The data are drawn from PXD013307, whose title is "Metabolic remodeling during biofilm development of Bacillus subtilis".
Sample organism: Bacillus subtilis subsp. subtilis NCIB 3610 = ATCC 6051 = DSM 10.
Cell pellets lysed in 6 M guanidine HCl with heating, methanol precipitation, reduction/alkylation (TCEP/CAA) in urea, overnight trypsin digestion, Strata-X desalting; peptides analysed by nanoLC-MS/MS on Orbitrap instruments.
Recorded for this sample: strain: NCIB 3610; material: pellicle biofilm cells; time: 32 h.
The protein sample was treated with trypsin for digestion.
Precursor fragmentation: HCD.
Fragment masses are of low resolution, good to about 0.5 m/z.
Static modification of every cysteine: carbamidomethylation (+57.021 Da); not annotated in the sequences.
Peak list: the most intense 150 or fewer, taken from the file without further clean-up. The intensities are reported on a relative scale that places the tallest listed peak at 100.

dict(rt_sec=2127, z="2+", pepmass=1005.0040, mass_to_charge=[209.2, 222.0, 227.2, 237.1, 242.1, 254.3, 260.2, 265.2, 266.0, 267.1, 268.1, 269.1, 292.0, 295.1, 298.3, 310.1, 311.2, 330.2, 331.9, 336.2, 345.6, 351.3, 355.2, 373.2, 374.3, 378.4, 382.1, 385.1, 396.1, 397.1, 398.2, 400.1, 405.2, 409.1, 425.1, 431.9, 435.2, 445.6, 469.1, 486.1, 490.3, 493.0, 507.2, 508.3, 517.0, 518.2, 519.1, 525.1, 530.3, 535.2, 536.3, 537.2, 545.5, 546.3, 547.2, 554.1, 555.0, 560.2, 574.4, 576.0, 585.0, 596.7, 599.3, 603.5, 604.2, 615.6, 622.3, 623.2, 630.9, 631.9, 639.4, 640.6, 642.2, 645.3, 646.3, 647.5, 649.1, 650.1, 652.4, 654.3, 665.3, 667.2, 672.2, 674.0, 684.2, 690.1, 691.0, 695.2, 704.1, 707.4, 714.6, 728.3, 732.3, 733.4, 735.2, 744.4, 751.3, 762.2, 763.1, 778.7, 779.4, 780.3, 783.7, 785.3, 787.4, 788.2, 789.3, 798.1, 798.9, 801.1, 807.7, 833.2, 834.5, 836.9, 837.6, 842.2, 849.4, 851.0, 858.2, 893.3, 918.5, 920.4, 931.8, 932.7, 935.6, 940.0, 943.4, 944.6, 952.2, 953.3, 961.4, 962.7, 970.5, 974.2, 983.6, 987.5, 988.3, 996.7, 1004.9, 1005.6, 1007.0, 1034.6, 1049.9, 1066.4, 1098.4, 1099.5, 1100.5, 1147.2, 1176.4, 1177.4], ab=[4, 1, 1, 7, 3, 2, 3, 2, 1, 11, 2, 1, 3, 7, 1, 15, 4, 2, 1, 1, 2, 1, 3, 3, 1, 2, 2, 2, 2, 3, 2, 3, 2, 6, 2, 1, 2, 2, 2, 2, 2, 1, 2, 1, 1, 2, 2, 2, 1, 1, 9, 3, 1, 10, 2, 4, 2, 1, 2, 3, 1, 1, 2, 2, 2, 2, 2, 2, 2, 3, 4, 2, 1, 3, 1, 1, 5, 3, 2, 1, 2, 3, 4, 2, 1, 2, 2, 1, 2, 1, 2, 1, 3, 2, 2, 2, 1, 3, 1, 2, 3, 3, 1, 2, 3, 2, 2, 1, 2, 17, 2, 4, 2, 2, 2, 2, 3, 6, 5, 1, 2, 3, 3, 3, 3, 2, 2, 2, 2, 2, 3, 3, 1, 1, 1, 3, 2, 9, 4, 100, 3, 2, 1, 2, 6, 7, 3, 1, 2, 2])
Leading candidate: MYTGTILMHQTSVHVYK
ID confidence: almost certain
Chemical formula: C90H141N23O25S2; Error: +1.2 ppm; Share of listed intensity explained: 21%; Backbone bonds with an ion: 13 of 16; Protein: Putative aminopeptidase YhfE (yhfE, O07603); Species: Bacillus subtilis; Observed mass: 2007.993 Da
Identified fragments: [(310.1, "y2"), (267.1, "a2"), (546.3, "y4"), (996.7, "prec-NH3++"), (295.1, "b2"), (409.1, "y3"), (1098.4, "y9"), (554.1, "b5"), (833.2, "y7"), (645.3, "y5"), (780.3, "b7"), (762.2, "b7-H2O"), (667.2, "b6"), (961.4, "y8"), (732.3, "y6"), (396.1, "b3"), (425.1, "a4"), (1176.4, "b10"), (547.2, "y4 isotope"), (1177.4, "b10 isotope"), (555.0, "b5 isotope"), (763.1, "b7-H2O isotope"), (646.3, "y5 isotope"), (893.3, "b8-H2O")]